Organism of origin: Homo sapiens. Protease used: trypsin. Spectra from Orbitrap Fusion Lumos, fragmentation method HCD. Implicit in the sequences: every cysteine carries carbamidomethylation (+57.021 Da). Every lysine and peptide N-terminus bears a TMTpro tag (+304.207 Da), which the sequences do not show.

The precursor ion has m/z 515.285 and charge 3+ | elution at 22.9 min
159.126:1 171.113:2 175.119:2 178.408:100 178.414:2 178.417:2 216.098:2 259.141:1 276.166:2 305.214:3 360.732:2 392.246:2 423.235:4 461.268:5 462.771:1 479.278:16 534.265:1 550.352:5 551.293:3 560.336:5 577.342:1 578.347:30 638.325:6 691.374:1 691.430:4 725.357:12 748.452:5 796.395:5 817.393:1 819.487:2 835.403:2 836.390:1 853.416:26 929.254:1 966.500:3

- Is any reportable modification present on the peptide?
  Nope.

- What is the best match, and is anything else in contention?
  SSVIGASSQFTR - 99%

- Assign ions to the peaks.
  int. IG (171.11), y1+ (175.12), int. SQ (216.10), y2-NH3+ (259.14), y2+ (276.17), whole tag (305.21), b1+ (392.25), y3+ (423.24), b2-H2O+ (461.27), b2+ (479.28), y4-NH3+ (534.27), a3+ (550.35), y4+ (551.29), b3-H2O+ (560.34), b3+ (578.35), y5+ (638.33), b4+ (691.43), y6+ (725.36), b5+ (748.45), y7+ (796.40), b6+ (819.49), y8-H2O+ (835.40), y8-NH3+ (836.39), y8+ (853.42), y9+ (966.50)